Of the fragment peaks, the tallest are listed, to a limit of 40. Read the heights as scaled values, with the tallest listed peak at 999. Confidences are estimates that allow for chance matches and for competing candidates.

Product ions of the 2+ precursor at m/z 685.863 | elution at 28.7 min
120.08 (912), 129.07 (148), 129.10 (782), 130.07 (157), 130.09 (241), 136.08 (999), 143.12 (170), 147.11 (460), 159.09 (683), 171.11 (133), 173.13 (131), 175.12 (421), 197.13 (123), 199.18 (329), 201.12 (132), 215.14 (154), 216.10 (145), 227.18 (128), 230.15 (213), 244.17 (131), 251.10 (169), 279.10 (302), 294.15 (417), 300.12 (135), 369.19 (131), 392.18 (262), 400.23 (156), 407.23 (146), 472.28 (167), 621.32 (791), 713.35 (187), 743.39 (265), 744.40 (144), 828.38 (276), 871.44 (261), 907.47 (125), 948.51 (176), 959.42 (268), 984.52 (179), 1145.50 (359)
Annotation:
mz,ion
159.09,imm W
175.12,y1
369.19,b3-H2O
400.23,y3
743.39,y6
871.44,y7
984.52,y8
Suggested sequence: WSLLQSQQPQR (0.99)
Modified residues: none
Chemical formula: C60H95N19O18
Calculated mass: 1369.7102 Da
Matched intensity: 18%
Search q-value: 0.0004
Protein match: Keratin, type II cytoskeletal 8 (KRT8, A0A8V0ZQC1)
Residues: 125-135
Protein's organism: Gallus gallus
Neutral mass: 1369.711 Da
Residues the ladder does not order: W1-L3, S6-Q8, P9-Q10

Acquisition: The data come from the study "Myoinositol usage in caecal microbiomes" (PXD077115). In terms of species, the sample is from Gallus gallus. Experimental condition: material: enrichment culture cell pellet from caecal digesta; treatment: 13C-labelled myo-inositol, 1 mM; dose: 1 mM; time: 8 hour incubation; medium: anaerobic minimal medium, 39 °C. The protease used was trypsin. Acquisition: HCD on Q Exactive HF.